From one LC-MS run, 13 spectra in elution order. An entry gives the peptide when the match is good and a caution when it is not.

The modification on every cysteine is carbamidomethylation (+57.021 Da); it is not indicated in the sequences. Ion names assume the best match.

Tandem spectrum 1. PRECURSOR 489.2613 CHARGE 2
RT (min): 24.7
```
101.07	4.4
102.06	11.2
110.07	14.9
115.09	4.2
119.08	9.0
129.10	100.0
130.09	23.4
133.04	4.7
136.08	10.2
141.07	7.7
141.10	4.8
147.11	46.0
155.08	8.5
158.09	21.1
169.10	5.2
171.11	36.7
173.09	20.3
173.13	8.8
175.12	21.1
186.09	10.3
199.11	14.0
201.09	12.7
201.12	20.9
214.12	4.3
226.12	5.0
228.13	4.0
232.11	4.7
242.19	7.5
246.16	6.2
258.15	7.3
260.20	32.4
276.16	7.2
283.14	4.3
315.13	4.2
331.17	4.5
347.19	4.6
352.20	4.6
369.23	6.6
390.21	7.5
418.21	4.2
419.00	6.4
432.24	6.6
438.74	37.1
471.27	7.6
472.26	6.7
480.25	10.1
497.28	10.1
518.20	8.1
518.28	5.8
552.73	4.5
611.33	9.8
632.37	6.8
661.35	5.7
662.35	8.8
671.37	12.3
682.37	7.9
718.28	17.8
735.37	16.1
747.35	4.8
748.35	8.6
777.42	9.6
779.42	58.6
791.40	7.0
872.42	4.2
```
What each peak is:
| m/z | ion |
|---|---|
| 175.12 | y_1 |
| 369.23 | y_3 |
| 497.28 | y_5 |
| 611.33 | y_6 |
| 682.37 | y_7 |
| 779.42 | y_8 |
| 390.21 | y_8²⁺ |
| 438.74 | y_9²⁺ |
| 199.11 | b_2 |
| 158.09 | y_1-NH3 |
| 352.20 | y_3-NH3 |
| 171.11 | a_2 |
| 226.12 | int GAP |
| 283.14 | int PAN |
Best candidate: TPPANGAPPR [very strong, 99%]
Mods: none; Share of listed intensity explained: 30%; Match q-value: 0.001; Observed mass: 976.508 Da

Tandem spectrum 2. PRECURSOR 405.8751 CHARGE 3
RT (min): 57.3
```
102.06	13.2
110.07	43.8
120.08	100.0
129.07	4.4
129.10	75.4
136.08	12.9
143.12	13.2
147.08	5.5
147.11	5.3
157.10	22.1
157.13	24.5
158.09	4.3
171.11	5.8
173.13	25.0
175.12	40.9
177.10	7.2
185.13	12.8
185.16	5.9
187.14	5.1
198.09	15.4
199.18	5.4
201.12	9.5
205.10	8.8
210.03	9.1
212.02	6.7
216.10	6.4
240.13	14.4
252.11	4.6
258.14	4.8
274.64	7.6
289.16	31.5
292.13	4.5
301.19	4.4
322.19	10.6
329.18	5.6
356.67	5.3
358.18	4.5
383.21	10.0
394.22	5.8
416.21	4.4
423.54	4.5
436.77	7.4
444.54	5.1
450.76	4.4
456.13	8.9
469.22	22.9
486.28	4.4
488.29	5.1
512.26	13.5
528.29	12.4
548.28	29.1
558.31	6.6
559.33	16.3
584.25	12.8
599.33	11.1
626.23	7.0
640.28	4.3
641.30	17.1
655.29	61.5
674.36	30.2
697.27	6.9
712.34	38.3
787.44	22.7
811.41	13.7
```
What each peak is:
| m/z | ion |
|---|---|
| 175.12 | y_1 |
| 383.21 | y_3 |
| 512.26 | y_4 |
| 641.30 | y_5 |
| 712.34 | y_6 |
| 356.67 | y_6²⁺ |
| 811.41 | y_7 |
| 205.10 | b_2 |
| 292.13 | b_3 |
| 158.09 | y_1-NH3 |
| 486.28 | b_5-H2O |
| 177.10 | a_2 |
| 240.13 | int GSL-H2O |
| 258.14 | int GSL |
| 102.06 | imm E |
| 110.07 | imm H |
| 120.08 | imm F |
Best candidate: FGSLVAEEAHR [very strong, 99%]
Mods: none; Share of listed intensity explained: 35%; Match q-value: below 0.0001; Observed mass: 1214.603 Da

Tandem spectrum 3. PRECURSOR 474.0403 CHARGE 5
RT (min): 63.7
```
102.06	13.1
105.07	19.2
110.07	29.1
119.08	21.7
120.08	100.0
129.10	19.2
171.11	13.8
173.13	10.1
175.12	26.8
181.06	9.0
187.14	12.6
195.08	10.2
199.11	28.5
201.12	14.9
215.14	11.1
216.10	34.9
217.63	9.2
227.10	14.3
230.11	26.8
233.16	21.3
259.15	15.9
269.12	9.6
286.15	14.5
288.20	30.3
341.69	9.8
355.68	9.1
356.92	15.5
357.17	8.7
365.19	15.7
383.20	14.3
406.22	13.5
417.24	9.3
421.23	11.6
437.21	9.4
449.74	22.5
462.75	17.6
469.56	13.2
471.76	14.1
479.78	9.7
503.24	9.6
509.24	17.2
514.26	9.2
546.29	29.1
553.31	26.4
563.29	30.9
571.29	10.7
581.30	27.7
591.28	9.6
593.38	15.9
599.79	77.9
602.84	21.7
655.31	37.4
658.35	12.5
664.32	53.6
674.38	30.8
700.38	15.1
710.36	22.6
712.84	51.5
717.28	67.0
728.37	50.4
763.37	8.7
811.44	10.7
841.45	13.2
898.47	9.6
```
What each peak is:
| m/z | ion |
|---|---|
| 175.12 | y_1 |
| 288.20 | y_2 |
| 417.24 | y_3 |
| 546.29 | y_4 |
| 674.38 | y_5 |
| 811.44 | y_6 |
| 406.22 | y_6²⁺ |
| 898.47 | y_7 |
| 449.74 | y_7²⁺ |
| 514.26 | y_8²⁺ |
| 571.29 | y_9²⁺ |
| 599.79 | y_10²⁺ |
| 664.32 | y_11²⁺ |
| 712.84 | y_12²⁺ |
| 763.37 | y_13²⁺ |
| 509.24 | y_13³⁺ |
| 286.15 | b_2 |
| 383.20 | b_3 |
| 581.30 | b_5 |
| 728.37 | b_6 |
| 841.45 | b_7 |
| 421.23 | b_7²⁺ |
| 471.76 | b_8²⁺ |
| 591.28 | y_10-NH3²⁺ |
| 655.31 | y_11-H2O²⁺ |
| 269.12 | b_2-NH3 |
| 365.19 | b_3-H2O |
| 563.29 | b_5-H2O |
| 710.36 | b_6-H2O |
| 355.68 | b_6-H2O²⁺ |
| 462.75 | b_8-H2O²⁺ |
| 102.06 | a_1 |
| 553.31 | a_5 |
| 700.38 | a_6 |
| 171.11 | int PT-CO |
| 187.14 | int LT-CO |
| 199.11 | int PT |
| 215.14 | int LT |
| 227.10 | int PE |
| 110.07 | imm H |
| 120.08 | imm F |
Best candidate: ERPPTFLTPEGNESHKEELR [very strong, 99%]
Mods: none; Share of listed intensity explained: 71%; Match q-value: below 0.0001; Observed mass: 2365.165 Da

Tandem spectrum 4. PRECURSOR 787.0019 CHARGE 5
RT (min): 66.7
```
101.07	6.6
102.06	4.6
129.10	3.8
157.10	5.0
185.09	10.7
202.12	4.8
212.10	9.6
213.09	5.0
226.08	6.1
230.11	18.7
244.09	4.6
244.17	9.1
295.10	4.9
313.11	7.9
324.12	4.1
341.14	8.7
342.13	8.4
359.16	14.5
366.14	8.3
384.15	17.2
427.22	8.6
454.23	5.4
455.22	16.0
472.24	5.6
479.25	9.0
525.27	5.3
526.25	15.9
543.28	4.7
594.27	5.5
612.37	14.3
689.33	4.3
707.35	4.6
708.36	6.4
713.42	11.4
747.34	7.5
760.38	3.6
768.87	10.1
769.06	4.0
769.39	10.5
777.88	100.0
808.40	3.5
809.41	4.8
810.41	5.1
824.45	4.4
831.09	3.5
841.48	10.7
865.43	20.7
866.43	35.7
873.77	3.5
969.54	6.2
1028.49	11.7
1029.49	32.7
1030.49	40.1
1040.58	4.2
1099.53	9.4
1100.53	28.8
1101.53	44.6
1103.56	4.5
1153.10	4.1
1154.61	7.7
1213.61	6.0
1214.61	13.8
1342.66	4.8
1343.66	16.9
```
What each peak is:
| m/z | ion |
|---|---|
| 244.17 | y_2 |
| 612.37 | y_6 |
| 713.42 | y_7 |
| 841.48 | y_8 |
| 969.54 | y_9 |
| 1040.58 | y_10 |
| 1154.61 | y_11 |
| 244.09 | b_2 |
| 129.10 | y_1-H2O |
| 824.45 | y_8-NH3 |
| 226.08 | b_2-H2O |
| 313.11 | b_3-H2O |
| 384.15 | b_4-H2O |
| 102.06 | a_1 |
| 101.07 | imm Q |
Best candidate: ENSAAPSPGRPQSASPAKEEQKSETLVNAQQTPLGTPK [weak, 60%]
Observed mass: 3929.973 Da

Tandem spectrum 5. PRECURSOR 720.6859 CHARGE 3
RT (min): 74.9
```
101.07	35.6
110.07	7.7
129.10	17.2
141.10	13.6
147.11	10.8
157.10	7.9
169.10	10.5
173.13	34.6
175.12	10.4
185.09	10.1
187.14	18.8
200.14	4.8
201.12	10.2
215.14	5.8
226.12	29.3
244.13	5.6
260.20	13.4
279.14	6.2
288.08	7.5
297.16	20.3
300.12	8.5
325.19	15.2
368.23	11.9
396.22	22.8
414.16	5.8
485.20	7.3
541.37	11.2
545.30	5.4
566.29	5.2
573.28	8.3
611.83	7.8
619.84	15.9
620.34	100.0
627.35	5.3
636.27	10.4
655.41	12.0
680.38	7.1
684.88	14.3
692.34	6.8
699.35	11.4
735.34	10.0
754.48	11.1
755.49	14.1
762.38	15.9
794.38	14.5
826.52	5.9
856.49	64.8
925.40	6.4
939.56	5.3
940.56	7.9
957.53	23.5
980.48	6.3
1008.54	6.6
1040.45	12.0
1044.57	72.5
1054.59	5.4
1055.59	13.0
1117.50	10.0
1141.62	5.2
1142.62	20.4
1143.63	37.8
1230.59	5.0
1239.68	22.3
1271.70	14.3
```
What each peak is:
| m/z | ion |
|---|---|
| 175.12 | y_1 |
| 636.27 | y_6 |
| 735.34 | y_7 |
| 1117.50 | y_11 |
| 1230.59 | y_12 |
| 794.38 | y_15²⁺ |
| 215.14 | b_2 |
| 573.28 | b_5 |
| 762.38 | y_15-CH4SO²⁺ |
| 187.14 | a_2 |
| 699.35 | precursor-CH4SO³⁺ |
| 110.07 | imm H |
Best candidate: TLDKDPM(ox)LLSGTHVMEGSGR [strong, 90%]
Mods: oxidation on M7; Share of listed intensity explained: 13%; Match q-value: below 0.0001; Observed mass: 2159.036 Da
Further peaks fit a co-eluting peptide: APQVSTPTLVEAAR (2+, m/z 720.40): b_2 169.10, b_3 297.16, b_4 396.22, y_5 545.30, y_8 856.49, y_9 957.53, y_10 1044.57, y_11 1143.63, y_12 1271.70

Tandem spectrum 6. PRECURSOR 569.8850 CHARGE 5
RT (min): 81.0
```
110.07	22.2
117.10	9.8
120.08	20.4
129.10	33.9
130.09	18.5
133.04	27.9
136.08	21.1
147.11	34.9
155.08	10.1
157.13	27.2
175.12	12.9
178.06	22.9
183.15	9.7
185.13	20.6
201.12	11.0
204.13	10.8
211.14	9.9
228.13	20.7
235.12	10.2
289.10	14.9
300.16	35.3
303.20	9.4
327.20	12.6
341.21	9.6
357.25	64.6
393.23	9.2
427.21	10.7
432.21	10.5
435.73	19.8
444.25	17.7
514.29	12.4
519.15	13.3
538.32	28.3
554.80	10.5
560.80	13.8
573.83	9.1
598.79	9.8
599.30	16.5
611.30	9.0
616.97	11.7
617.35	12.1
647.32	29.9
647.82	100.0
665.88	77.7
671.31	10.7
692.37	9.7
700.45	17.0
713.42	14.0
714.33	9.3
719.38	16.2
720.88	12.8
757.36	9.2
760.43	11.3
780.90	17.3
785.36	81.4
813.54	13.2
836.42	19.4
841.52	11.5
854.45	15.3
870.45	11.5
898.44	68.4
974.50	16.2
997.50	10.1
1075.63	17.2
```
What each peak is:
| m/z | ion |
|---|---|
| 147.11 | y_1 |
| 357.25 | y_3 |
| 713.42 | y_6 |
| 841.52 | y_7 |
| 1075.63 | y_9 |
| 538.32 | y_9²⁺ |
| 573.83 | y_10²⁺ |
| 617.35 | y_11²⁺ |
| 665.88 | y_12²⁺ |
| 444.25 | y_12³⁺ |
| 780.90 | y_14²⁺ |
| 616.97 | y_16³⁺ |
| 185.13 | b_2 |
| 393.23 | b_4 |
| 671.31 | b_6 |
| 785.36 | b_7 |
| 898.44 | b_8 |
| 997.50 | b_9 |
| 129.10 | y_1-H2O |
| 130.09 | y_1-NH3 |
| 836.42 | y_15-NH3²⁺ |
| 157.13 | a_2 |
| 757.36 | a_7 |
| 870.45 | a_8 |
| 183.15 | int PL-CO |
| 211.14 | int PL |
| 228.13 | int NI |
| 235.12 | int PH |
| 289.10 | int CQ |
| 327.20 | int NIV |
| 519.15 | int CQDD |
| 719.38 | int PHKIQD |
| 110.07 | imm H |
| 133.04 | imm C(cam) |
| 136.08 | imm Y |
Best candidate: ALAHYDNIVCQDDPSAPHKIQDPLK [very strong, 99%]
Mods: only the fixed ones; Share of listed intensity explained: 62%; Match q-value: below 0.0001; Observed mass: 2844.389 Da

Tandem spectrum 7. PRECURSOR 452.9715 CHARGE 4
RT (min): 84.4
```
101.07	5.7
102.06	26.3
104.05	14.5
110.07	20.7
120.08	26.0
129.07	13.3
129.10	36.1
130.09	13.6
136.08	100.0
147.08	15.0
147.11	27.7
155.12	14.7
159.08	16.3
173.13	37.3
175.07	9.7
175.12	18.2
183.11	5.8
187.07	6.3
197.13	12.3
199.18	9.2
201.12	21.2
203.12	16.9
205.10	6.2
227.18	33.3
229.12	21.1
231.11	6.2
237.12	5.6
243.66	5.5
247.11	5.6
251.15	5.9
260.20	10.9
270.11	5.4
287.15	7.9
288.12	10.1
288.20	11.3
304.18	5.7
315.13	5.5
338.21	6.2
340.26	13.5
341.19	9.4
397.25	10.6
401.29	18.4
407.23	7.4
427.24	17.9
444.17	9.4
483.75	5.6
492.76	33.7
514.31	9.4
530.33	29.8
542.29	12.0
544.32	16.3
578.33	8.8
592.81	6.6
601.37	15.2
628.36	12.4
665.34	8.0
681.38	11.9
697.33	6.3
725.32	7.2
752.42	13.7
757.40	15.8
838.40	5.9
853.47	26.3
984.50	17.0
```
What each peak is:
| m/z | ion |
|---|---|
| 147.11 | y_1 |
| 260.20 | y_2 |
| 397.25 | y_3 |
| 544.32 | y_4 |
| 681.38 | y_5 |
| 341.19 | y_5²⁺ |
| 752.42 | y_6 |
| 853.47 | y_7 |
| 427.24 | y_7²⁺ |
| 984.50 | y_8 |
| 492.76 | y_8²⁺ |
| 542.29 | y_9²⁺ |
| 592.81 | y_10²⁺ |
| 175.07 | b_2 |
| 129.10 | y_1-H2O |
| 130.09 | y_1-NH3 |
| 483.75 | y_8-H2O²⁺ |
| 665.34 | y_11-H2O²⁺ |
| 315.13 | b_4-H2O |
| 444.17 | b_5-H2O |
| 147.08 | a_2 |
| 159.08 | int TG |
| 173.13 | int TV-CO |
| 183.11 | int TV-H2O |
| 187.07 | int GE |
| 201.12 | int TV |
| 203.12 | int VM-CO |
| 231.11 | int VM |
| 251.15 | int HL |
| 270.11 | int TGE-H2O |
| 288.12 | int TGE |
| 102.06 | imm E |
| 104.05 | imm M |
| 110.07 | imm H |
| 120.08 | imm F |
| 136.08 | imm Y |
Best candidate: SSTGEYTVMTAHFHLK [very strong, 99%]
Mods: none; Share of listed intensity explained: 66%; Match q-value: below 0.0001; Observed mass: 1807.857 Da

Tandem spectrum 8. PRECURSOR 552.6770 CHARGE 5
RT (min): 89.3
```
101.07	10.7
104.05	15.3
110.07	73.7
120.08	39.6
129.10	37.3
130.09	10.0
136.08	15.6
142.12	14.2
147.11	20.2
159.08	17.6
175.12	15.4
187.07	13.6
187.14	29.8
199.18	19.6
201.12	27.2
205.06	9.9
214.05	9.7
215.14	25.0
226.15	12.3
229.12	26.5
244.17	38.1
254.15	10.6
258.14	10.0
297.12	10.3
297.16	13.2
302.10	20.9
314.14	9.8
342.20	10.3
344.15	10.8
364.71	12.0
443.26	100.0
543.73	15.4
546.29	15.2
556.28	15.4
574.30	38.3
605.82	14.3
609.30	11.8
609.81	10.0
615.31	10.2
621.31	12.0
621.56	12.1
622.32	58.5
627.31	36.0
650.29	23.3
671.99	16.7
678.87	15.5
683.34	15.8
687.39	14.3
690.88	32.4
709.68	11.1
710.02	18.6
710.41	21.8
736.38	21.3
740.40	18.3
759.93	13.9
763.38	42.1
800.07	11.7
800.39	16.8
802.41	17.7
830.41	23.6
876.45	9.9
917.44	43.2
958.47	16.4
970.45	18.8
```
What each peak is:
| m/z | ion |
|---|---|
| 147.11 | y_1 |
| 244.17 | y_2 |
| 546.29 | y_5 |
| 683.34 | y_6 |
| 830.41 | y_7 |
| 958.47 | y_8 |
| 671.99 | y_17³⁺ |
| 709.68 | y_18³⁺ |
| 800.07 | y_21³⁺ |
| 215.14 | b_2 |
| 609.81 | b_11²⁺ |
| 129.10 | y_1-H2O |
| 130.09 | y_1-NH3 |
| 226.15 | y_2-H2O |
| 615.31 | b_6-H2O |
| 187.14 | a_2 |
| 101.07 | imm Q |
| 104.05 | imm M |
| 110.07 | imm H |
| 120.08 | imm F |
Best candidate: LTM(ox)GTLLNSDRDHAFLQFHNSTPK [strong, 90%]
Mods: oxidation on M3; Share of listed intensity explained: 33%; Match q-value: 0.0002; Observed mass: 2758.349 Da

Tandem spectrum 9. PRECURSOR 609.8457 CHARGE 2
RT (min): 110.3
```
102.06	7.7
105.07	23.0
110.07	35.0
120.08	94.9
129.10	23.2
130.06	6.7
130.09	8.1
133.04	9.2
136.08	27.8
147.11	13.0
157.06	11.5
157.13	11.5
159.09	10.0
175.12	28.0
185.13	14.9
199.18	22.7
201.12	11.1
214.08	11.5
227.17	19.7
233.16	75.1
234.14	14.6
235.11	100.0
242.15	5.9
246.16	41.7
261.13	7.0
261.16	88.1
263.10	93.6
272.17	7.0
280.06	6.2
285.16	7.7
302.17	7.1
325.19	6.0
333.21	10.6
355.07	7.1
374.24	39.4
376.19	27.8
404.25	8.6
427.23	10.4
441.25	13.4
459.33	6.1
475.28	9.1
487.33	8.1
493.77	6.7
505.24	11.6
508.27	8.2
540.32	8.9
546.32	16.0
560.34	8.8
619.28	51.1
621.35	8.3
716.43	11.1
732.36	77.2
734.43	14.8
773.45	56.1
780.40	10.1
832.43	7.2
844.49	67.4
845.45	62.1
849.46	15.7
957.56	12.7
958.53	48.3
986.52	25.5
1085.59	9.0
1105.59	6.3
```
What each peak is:
| m/z | ion |
|---|---|
| 175.12 | y_1 |
| 246.16 | y_2 |
| 505.24 | y_5 |
| 619.28 | y_6 |
| 732.36 | y_7 |
| 845.45 | y_8 |
| 958.53 | y_9 |
| 1105.59 | y_10 |
| 261.16 | b_2 |
| 374.24 | b_3 |
| 487.33 | b_4 |
| 233.16 | a_2 |
| 459.33 | a_4 |
| 199.18 | int LL-CO |
| 227.17 | int LL |
| 120.08 | imm F |
Best candidate: LFLLINSGDAR [very strong, 99%]
Mods: none; Share of listed intensity explained: 44%; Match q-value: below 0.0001; Observed mass: 1217.677 Da

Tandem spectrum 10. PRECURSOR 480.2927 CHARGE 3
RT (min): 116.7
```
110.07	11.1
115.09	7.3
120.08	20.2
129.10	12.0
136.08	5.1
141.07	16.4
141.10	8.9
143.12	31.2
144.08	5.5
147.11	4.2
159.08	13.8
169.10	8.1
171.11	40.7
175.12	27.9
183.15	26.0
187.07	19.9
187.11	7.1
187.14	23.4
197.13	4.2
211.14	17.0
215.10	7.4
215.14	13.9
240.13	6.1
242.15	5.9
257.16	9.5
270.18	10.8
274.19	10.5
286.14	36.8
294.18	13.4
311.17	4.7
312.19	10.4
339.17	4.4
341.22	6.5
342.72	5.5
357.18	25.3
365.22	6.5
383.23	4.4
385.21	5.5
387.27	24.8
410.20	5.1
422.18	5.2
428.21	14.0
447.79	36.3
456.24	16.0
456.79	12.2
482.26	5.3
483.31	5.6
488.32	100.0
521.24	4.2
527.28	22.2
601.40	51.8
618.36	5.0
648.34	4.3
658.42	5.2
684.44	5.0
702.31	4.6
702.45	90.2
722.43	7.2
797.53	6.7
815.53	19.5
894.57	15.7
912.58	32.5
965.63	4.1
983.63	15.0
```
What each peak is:
| m/z | ion |
|---|---|
| 175.12 | y_1 |
| 274.19 | y_2 |
| 387.27 | y_3 |
| 488.32 | y_4 |
| 601.40 | y_5 |
| 702.45 | y_6 |
| 815.53 | y_7 |
| 912.58 | y_8 |
| 456.79 | y_8²⁺ |
| 983.63 | y_9 |
| 187.07 | b_2 |
| 286.14 | b_3 |
| 357.18 | b_4 |
| 456.24 | b_5 |
| 527.28 | b_6 |
| 257.16 | y_2-NH3 |
| 684.44 | y_6-H2O |
| 342.72 | y_6-H2O²⁺ |
| 797.53 | y_7-H2O |
| 894.57 | y_8-H2O |
| 447.79 | y_8-H2O²⁺ |
| 483.31 | y_9-H2O²⁺ |
| 339.17 | b_4-H2O |
| 159.08 | a_2 |
| 141.10 | int AP-CO |
| 143.12 | int VA-CO |
| 169.10 | int AP |
| 171.11 | int VA |
| 183.15 | int PL-CO |
| 187.11 | int DV-CO |
| 187.14 | int LT-CO |
| 197.13 | int LT-H2O |
| 211.14 | int PL |
| 215.10 | int DV |
| 215.14 | int LT |
| 242.15 | int AVA |
| 270.18 | int VAV |
| 294.18 | int PLT-H2O |
| 312.19 | int PLT |
| 341.22 | int VAVA |
| 385.21 | int DVAV |
Best candidate: ADVAVAPLTITLVR [very strong, 99%]
Mods: none; Share of listed intensity explained: 83%; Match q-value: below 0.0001; Observed mass: 1437.856 Da

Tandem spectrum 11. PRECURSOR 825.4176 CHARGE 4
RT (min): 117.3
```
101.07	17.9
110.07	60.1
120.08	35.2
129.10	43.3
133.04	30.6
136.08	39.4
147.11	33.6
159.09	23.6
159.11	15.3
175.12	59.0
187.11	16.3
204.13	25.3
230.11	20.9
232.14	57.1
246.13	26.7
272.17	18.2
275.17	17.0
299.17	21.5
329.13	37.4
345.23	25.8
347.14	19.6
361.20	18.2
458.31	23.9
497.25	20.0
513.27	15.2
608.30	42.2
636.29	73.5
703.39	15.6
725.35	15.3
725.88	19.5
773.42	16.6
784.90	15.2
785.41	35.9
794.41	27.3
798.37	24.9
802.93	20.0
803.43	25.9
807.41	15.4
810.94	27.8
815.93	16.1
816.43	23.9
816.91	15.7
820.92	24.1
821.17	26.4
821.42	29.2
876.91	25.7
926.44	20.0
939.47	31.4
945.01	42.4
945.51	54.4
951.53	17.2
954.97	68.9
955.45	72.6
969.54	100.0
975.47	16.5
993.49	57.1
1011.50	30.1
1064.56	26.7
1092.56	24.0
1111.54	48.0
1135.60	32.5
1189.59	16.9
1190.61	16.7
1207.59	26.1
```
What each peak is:
| m/z | ion |
|---|---|
| 147.11 | y_1 |
| 204.13 | y_2 |
| 275.17 | y_3 |
| 725.35 | y_7 |
| 939.47 | y_9 |
| 993.49 | y_19²⁺ |
| 725.88 | b_11²⁺ |
| 129.10 | y_1-H2O |
| 187.11 | y_2-NH3 |
| 820.92 | precursor-H2O⁴⁺ |
| 821.17 | precursor-NH3⁴⁺ |
| 230.11 | int GTA |
| 101.07 | imm Q |
| 110.07 | imm H |
| 136.08 | imm Y |
| 159.09 | imm W |
| 821.42 | precursor-NH3⁴⁺+i |
Best candidate: YRPLILDQWQHVELSDGTAHTITDAYAGK [strong, 90%]
Mods: none; Share of listed intensity explained: 26%; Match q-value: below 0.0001; Observed mass: 3297.641 Da

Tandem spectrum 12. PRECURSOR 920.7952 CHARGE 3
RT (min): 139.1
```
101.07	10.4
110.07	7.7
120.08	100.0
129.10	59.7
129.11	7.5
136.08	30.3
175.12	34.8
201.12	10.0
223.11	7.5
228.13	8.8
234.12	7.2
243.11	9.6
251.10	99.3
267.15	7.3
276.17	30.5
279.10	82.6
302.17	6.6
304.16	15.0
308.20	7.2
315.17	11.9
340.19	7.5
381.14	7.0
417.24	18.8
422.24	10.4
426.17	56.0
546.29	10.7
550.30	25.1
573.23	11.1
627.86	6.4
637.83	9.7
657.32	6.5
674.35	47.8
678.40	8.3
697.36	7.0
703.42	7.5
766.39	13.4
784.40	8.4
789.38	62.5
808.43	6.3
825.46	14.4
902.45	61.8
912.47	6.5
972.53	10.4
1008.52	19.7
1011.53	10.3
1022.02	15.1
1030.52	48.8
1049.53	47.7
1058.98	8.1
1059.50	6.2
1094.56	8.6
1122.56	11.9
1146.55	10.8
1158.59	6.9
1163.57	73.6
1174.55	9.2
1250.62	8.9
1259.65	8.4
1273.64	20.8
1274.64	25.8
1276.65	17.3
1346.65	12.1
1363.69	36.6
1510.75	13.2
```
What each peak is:
| m/z | ion |
|---|---|
| 175.12 | y_1 |
| 304.16 | y_2 |
| 417.24 | y_3 |
| 546.29 | y_4 |
| 674.35 | y_5 |
| 789.38 | y_6 |
| 902.45 | y_7 |
| 1049.53 | y_8 |
| 1163.57 | y_9 |
| 1276.65 | y_10 |
| 1363.69 | y_11 |
| 1510.75 | y_12 |
| 1030.52 | y_17²⁺ |
| 1094.56 | y_18²⁺ |
| 279.10 | b_2 |
| 426.17 | b_3 |
| 573.23 | b_4 |
| 1008.52 | b_8 |
| 1122.56 | b_9 |
| 1250.62 | b_10 |
| 657.32 | y_5-NH3 |
| 1146.55 | y_9-NH3 |
| 1346.65 | y_11-NH3 |
| 1022.02 | y_17-NH3²⁺ |
| 251.10 | a_2 |
| 201.12 | int SL |
| 228.13 | int IN |
| 243.11 | int NQ |
| 276.17 | int FK |
| 308.20 | int PPI |
| 315.17 | int SLN |
| 422.24 | int PPIN |
| 550.30 | int PPINQ |
| 697.36 | int PPINQF |
| 101.07 | imm Q |
| 120.08 | imm F |
| 129.11 | imm R |
| 136.08 | imm Y |
Best candidate: DYFFKPPINQFSLNFLDQELER [very strong, 99%]
Mods: none; Share of listed intensity explained: 79%; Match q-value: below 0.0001; Observed mass: 2759.364 Da

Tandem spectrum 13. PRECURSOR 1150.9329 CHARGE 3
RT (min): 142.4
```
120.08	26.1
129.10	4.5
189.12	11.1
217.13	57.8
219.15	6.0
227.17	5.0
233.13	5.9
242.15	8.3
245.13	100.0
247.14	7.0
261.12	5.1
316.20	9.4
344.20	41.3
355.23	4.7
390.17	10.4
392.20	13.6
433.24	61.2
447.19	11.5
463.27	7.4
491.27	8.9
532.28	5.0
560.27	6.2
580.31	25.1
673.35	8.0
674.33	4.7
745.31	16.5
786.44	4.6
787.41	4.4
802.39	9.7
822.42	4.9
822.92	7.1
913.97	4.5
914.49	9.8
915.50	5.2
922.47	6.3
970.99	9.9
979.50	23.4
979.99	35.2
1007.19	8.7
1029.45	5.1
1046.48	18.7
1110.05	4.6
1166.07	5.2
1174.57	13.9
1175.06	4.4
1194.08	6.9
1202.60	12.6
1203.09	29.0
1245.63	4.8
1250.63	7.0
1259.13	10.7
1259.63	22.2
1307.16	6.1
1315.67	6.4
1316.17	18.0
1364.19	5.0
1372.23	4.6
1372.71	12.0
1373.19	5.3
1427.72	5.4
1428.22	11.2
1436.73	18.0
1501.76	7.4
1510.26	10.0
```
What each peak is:
| m/z | ion |
|---|---|
| 189.12 | y_2 |
| 433.24 | y_4 |
| 580.31 | y_5 |
| 745.31 | b_6 |
| 1046.48 | b_9 |
| 1174.57 | b_10 |
| 822.42 | b_14²⁺ |
| 922.47 | b_16²⁺ |
| 979.50 | b_17²⁺ |
| 1202.60 | b_21²⁺ |
| 1259.13 | b_22²⁺ |
| 1315.67 | b_23²⁺ |
| 1372.23 | b_24²⁺ |
| 1029.45 | b_9-NH3 |
| 913.97 | b_16-NH3²⁺ |
| 970.99 | b_17-NH3²⁺ |
| 1194.08 | b_21-NH3²⁺ |
| 1250.63 | b_22-NH3²⁺ |
| 1307.16 | b_23-NH3²⁺ |
| 1427.72 | b_25-NH3²⁺ |
| 344.20 | int PFV |
| 355.23 | int LLQ |
| 390.17 | int PYE |
| 392.20 | int FPF |
| 447.19 | int PYEG |
| 491.27 | int FPFV |
| 560.27 | int PYEGL |
| 673.35 | int PYEGLL |
| 120.08 | imm F |
| 822.92 | b_14²⁺+i |
| 979.99 | b_17²⁺+i |
| 1259.63 | b_22²⁺+i |
| 1316.17 | b_23²⁺+i |
| 1428.22 | b_25-NH3²⁺+i |
Best candidate: QSREEDTSLKLENLSLNPYEGLLLQFPFVA [strong, 90%]
Mods: none; Share of listed intensity explained: 56%; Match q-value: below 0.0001; Observed mass: 3449.777 Da

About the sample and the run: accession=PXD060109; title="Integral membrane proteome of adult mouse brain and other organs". Sample source (organism): Mus musculus. The sample: genotype: wild type; material: forebrain; extract: integral membrane fraction (carbonate-extracted); time: adult. Proteolytic enzyme: trypsin.